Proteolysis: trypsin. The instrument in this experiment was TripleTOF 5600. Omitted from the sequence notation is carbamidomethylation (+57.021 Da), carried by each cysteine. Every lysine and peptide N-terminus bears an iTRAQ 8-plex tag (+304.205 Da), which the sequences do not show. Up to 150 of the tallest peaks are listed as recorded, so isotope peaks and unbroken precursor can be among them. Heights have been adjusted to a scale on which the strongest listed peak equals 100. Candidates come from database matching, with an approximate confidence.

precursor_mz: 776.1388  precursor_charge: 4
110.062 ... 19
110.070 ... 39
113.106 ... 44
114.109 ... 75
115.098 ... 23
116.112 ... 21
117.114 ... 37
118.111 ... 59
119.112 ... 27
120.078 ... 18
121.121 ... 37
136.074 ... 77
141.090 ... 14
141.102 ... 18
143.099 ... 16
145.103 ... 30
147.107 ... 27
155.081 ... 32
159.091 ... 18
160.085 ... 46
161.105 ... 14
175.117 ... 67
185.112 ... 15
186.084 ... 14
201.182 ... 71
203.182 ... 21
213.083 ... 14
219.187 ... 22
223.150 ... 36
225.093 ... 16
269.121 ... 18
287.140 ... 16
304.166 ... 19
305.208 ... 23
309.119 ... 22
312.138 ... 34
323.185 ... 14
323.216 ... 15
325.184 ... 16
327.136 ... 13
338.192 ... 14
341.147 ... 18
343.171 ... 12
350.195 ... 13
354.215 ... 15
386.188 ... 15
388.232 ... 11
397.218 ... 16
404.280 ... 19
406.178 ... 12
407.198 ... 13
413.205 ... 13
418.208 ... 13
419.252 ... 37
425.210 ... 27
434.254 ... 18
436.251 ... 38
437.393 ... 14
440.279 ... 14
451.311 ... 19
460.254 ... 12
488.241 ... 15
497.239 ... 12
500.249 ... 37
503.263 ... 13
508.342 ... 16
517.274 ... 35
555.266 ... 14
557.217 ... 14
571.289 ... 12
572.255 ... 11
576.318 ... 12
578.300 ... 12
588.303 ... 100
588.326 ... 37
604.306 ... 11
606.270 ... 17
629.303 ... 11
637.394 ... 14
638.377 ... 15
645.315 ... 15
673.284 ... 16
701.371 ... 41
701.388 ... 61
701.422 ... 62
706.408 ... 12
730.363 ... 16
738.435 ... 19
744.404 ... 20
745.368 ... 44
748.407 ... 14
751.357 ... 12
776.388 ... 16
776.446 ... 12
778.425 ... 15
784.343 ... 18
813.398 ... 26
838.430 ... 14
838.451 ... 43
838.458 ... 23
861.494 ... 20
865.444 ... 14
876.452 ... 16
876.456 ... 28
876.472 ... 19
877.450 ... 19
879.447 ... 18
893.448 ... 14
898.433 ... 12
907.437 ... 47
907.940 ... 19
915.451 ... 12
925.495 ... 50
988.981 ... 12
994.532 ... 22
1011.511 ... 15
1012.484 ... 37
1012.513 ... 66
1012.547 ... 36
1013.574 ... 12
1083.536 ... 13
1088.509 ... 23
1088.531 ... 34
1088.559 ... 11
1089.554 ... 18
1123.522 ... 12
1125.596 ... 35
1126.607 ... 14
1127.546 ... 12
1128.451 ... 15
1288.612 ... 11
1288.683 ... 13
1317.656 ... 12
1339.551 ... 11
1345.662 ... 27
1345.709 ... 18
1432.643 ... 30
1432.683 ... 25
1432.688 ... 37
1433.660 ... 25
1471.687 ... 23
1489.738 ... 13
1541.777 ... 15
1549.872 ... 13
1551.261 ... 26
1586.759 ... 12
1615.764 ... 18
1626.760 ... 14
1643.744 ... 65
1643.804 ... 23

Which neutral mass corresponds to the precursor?
3100.526 Da, obtained as 4 × (m/z − 1.00728).

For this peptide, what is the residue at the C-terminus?
Residue: arginine (R).

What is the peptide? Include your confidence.
NWRDPDQTDGPGLGYLSSHIANVER
Confidence in the match: 99%

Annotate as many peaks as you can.
175.117 is y1, 304.166 is y2, 517.274 is y4, 588.303 is y5, 701.388 is y6, 838.451 is y7, 925.495 is y8, 1012.513 is y9, 1125.596 is y10, 1288.683 is y11, 1345.709 is y12, 629.303 is y18 3+, 419.252 is b1, 876.456 is b4, 1088.531 is b6, 1317.656 is b8, 1432.683 is b9, 1586.759 is b11, 1643.744 is b12, 907.437 is b14 2+, 988.981 is b15 2+, 287.140 is y2-NH3, 500.249 is y4-NH3, 571.289 is y5-NH3, 744.404 is b3-NH3, 1471.687 is b10-H2O, 1626.760 is b12-NH3, 813.398 is b12-H2O 2+, 898.433 is b14-H2O 2+, 1123.522 is b18-H2O 2+, 1615.764 is a12, 1551.261 is parent 2+, 325.184 is int(GPGL), 341.147 is int(PDQ), 425.210 is int(LSSH), 555.266 is int(WRDP), 557.217 is int(PDQTD), 110.070 is immonium H, 136.074 is immonium Y, 159.091 is immonium W, 113.106 is tag reporter, 114.109 is tag reporter, 116.112 is tag reporter, 117.114 is tag reporter, 118.111 is tag reporter, 119.112 is tag reporter, 121.121 is tag reporter, 907.940 is b14 2+ 13C, 1126.607 is y10 13C

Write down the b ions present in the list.
b1, b4, b6, b8, b9, b11, b12, b14 and b15.

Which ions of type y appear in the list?
y1, y2, y4, y5, y6, y7, y8, y9, y10, y11, y12 and y18.

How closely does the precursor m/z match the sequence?
The theoretical value, m/z 776.1390, yields a relative error of -0.3 ppm.